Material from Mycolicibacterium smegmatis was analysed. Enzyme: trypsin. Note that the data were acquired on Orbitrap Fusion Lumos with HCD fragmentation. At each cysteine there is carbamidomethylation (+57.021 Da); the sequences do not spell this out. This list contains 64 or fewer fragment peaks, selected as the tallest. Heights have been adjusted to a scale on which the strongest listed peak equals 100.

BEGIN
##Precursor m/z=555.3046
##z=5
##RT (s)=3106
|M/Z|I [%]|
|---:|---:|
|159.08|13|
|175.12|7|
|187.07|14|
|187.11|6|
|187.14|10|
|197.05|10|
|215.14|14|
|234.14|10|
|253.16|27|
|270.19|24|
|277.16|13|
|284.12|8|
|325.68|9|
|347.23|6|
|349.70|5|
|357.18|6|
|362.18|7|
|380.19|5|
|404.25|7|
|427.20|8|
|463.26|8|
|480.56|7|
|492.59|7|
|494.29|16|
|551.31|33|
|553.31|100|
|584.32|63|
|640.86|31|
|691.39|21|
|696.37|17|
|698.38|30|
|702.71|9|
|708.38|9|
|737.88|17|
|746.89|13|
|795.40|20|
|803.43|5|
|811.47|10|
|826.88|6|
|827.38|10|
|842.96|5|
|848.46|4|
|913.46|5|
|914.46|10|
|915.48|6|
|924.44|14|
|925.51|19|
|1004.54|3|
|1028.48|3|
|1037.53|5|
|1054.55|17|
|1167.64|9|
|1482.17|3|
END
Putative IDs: {"LRPGEPPTKESAQTLLENLFFKEK": "confident"}
Error: +0.3 ppm
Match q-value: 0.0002
Taxon: Mycolicibacterium smegmatis
Explained peaks: 404.25 (y3), 551.31 (y4), 698.38 (y5), 349.70 (y5++), 811.47 (y6), 925.51 (y7), 463.26 (y7++), 1054.55 (y8), 1167.64 (y9), 584.32 (y9++), 691.39 (y11++), 708.38 (y18+++), 270.19 (b2), 553.31 (b5), 277.16 (b5++), 325.68 (b6++), 848.46 (b8), 696.37 (b13++), 746.89 (b14++), 803.43 (b15++), 1037.53 (y8-NH3), 1004.54 (y17-H2O++), 253.16 (b2-NH3), 175.12 (b3-H2O++), 737.88 (b14-H2O++), 159.08 (int(SA)), 187.07 (int(GE)), 187.14 (int(TL-CO)), 215.14 (int(TL)), 284.12 (int(PGE)), 357.18 (int(LEN))